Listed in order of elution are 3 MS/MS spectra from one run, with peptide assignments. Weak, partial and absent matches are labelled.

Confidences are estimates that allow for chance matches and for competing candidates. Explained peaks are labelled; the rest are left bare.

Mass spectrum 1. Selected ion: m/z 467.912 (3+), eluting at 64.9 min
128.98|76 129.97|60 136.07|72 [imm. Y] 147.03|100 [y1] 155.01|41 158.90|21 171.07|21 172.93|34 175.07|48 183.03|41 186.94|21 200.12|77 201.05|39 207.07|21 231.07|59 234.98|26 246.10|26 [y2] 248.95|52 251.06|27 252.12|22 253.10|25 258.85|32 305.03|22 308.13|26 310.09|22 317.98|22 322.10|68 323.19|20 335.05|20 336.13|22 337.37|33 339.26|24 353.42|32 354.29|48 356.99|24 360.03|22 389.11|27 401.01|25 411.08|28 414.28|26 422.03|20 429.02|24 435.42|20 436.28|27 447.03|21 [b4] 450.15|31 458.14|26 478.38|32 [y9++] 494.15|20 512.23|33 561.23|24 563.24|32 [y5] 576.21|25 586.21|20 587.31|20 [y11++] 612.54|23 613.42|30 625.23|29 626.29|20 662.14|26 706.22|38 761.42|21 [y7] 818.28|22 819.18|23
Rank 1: IDAM[Oxidation]HGVVGPYVK - 0.65

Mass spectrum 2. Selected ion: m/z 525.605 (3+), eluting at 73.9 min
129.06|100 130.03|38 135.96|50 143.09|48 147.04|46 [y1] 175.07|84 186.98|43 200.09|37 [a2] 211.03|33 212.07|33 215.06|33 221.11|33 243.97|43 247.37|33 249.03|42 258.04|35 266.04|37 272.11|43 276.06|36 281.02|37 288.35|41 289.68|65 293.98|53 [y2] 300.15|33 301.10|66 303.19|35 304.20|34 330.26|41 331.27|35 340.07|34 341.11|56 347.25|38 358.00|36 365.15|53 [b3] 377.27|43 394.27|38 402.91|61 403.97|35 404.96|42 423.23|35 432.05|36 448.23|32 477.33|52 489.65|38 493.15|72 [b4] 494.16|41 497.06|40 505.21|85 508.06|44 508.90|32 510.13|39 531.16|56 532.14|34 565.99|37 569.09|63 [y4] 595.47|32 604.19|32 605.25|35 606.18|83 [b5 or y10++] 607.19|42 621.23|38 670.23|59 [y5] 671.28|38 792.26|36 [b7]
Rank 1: LNHQLEGLTFQM[Oxidation]K - 0.98
Theoretical neutral mass: 1573.7923 Da | Protein: Apolipoprotein A-IV (APOA4, P06727)

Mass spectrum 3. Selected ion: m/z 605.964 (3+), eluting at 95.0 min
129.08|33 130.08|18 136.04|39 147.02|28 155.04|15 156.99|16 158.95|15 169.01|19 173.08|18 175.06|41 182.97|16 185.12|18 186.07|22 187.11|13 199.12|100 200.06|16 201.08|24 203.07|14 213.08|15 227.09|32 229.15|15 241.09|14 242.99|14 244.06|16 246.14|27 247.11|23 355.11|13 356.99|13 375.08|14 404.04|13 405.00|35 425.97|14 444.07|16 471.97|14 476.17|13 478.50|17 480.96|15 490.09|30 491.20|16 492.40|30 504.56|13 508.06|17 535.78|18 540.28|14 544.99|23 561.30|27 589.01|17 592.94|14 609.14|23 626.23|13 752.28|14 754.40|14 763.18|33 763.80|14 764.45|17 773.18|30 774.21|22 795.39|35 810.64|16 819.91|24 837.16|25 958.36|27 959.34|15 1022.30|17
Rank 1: unassigned

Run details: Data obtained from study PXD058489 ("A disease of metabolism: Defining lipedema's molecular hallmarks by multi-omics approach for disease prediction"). This sample is of Homo sapiens origin. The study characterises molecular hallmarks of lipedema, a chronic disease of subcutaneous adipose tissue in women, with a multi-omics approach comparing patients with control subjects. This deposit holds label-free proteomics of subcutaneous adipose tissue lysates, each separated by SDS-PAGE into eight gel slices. Conditions of this sample: run type: fraction series; material: subcutaneous adipose tissue; fraction: gel slice 1. For digestion, trypsin was used. Note that the instrument was Orbitrap Fusion Lumos. Expect fragment mass errors of up to 0.5 m/z.